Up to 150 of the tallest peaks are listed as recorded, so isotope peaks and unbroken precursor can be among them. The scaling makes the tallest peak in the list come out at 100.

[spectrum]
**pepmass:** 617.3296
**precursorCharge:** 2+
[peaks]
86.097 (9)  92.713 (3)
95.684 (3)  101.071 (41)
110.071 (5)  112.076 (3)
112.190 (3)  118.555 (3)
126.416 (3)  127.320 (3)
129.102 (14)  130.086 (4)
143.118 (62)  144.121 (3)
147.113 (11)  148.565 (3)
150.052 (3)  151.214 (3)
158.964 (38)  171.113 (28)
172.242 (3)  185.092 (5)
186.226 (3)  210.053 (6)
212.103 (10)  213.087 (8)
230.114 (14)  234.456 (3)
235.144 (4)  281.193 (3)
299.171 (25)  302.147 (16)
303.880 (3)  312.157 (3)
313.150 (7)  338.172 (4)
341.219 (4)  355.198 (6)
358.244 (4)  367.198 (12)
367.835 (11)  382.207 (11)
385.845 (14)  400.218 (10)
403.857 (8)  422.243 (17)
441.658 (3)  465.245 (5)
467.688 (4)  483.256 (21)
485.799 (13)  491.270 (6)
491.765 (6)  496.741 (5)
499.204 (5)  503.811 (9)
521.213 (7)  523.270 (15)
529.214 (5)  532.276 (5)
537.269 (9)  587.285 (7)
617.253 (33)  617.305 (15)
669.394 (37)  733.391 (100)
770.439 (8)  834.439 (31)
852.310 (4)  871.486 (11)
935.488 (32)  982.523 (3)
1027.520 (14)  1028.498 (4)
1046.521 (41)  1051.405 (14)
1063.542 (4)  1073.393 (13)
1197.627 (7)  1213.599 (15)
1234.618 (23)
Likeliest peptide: GIQTTPVDM[Oxidation]KK
How sure: 99%
Formula: C52H92N14O18S | Calculated monoisotopic mass: 1232.6435 Da | Error: +1.0 ppm | Share of listed intensity explained: 61% | Source protein: A-type ATP synthase subunit A (atpA, A0A060HN08) | Species: Nitrososphaera viennensis | Precursor neutral mass: 1232.645 Da | Stretches of unproven order: G1-I2, P6-V7, M9-K10
Fragment matches:
- 147.113: y1 +K
- 422.243: y3 +M[Oxidation]K
- 537.269: y4 +D
- 733.391: y6 +PV
- 367.198: y6²⁺
- 834.439: y7 +T
- 935.488: y8 +T
- 1063.542: y9 +Q
- 532.276: y9²⁺
- 171.113: b2 +GI
- 299.171: b3 +Q
- 400.218: b4 +T
- 129.102: y1-H2O
- 130.086: y1-NH3
- 358.244: y3-CH4SO
- 669.394: y6-CH4SO
- 770.439: y7-CH4SO
- 871.486: y8-CH4SO
- 1046.521: y9-NH3
- 523.270: y9-H2O²⁺
- 382.207: b4-H2O
- 483.256: b5-H2O
- 143.118: a2
- 212.103: internal QT-H2O
- 230.114: internal QT
- 312.157: internal PVD
- 587.285: internal PVDM[Oxidation]K
- 86.097: immonium L/I
- 101.071: immonium Q
- 144.121: a2 iso1

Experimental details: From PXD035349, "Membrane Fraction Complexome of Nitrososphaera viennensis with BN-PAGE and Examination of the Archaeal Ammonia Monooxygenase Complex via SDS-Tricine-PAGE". Species of origin: Nitrososphaera viennensis EN76. Experimental condition: strain: EN76; material: membrane fraction; medium: freshwater medium with ammonium chloride and pyruvate; setting: continuous bioreactor culture; extract: n-dodecyl-beta-D-maltoside solubilised membrane proteins, gel bands. Digestion enzyme: trypsin. Mass spectrometer: Q Exactive HF. The software merged each recognised isotope cluster into one peak at charge 1.